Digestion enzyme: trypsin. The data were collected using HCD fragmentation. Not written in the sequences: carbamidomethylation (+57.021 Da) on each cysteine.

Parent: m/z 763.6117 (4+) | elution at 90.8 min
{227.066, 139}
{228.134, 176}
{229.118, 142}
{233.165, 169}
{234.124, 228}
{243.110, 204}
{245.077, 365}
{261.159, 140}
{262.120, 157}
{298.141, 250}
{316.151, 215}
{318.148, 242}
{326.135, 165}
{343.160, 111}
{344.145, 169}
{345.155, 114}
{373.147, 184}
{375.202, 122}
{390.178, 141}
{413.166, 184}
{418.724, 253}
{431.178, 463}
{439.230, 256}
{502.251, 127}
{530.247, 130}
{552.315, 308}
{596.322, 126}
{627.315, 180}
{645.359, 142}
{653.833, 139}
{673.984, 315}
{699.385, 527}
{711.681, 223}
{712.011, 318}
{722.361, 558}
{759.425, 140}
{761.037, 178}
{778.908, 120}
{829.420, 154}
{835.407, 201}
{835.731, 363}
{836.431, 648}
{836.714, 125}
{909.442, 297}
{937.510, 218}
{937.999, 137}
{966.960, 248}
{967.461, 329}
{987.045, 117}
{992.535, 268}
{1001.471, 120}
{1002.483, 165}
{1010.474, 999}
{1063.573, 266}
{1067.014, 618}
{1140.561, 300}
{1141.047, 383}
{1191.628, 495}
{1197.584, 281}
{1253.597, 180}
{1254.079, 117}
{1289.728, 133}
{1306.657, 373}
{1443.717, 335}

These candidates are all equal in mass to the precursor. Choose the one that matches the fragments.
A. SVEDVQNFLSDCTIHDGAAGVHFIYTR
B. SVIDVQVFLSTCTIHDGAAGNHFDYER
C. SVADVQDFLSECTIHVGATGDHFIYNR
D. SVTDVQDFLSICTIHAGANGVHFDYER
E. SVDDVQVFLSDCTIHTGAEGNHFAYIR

The answer is SVEDVQNFLSDCTIHDGAAGVHFIYTR, option A. The b and y ion matches total 25 for A, 0 for B, 0 for C, 1 for D and 0 for E.

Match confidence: secure
Labelled peaks:
* 1010.474 = y18++
* 1067.014 = y19++
* 722.361 = y13++
* 699.385 = y5+
* 1191.628 = y11+
* 431.178 = b4+
* 1306.657 = y12+
* 245.077 = internal ED
* 1443.717 = y13+
* 967.461 = y17++ 13C
* 712.011 = y19+++ 13C
* 673.984 = y18+++
* 552.315 = y4+
* 1140.561 = y20++
* 909.442 = y16++
* 1197.584 = y21++
* 992.535 = y8+
* 1063.573 = y9+
* 439.230 = y3+
* 418.724 = y6++
* 298.141 = b3-H2O+
* 966.960 = y17++
* 234.124 = internal NF-CO
* 711.681 = y19+++
* 316.151 = b3+
* 243.110 = internal QN
* 413.166 = b4-H2O+
* 228.134 = internal VQ
* 233.165 = internal FL-CO
* 344.145 = internal VED
* 326.135 = internal VED-H2O
* 262.120 = internal NF
* 829.420 = y15++
* 229.118 = internal VE
* 390.178 = internal QNF
* 261.159 = internal FL
* 653.833 = y12++
* 227.066 = internal ED-H2O
* 530.247 = b5+
* 502.251 = a5+
* 596.322 = y11++
* 375.202 = internal NFL
* 778.908 = y14++
* 1001.471 = y18-H2O++
* 343.160 = internal DVQ